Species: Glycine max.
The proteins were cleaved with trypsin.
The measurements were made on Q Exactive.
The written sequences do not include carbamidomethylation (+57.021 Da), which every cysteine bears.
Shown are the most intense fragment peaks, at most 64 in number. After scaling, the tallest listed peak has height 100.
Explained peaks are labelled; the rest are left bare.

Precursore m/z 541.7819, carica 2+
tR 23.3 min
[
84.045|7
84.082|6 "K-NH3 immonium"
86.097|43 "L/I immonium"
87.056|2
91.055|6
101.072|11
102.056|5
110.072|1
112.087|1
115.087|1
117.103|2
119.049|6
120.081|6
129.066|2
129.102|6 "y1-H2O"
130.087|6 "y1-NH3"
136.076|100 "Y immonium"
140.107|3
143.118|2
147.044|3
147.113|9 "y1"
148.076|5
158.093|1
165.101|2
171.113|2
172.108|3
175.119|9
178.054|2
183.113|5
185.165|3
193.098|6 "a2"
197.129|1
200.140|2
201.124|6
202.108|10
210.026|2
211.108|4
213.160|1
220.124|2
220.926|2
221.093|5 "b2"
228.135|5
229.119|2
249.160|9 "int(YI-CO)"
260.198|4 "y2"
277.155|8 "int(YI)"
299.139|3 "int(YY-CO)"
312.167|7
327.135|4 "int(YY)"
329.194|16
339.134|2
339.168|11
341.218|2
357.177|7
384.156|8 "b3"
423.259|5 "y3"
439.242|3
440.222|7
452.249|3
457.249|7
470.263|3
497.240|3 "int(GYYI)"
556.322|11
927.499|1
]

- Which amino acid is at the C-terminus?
  Lysine, symbol K.

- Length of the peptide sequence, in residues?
  8 residues.

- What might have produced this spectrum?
  YGYYIYIK
Estimated probability: 0.98

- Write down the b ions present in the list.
  b2 and b3.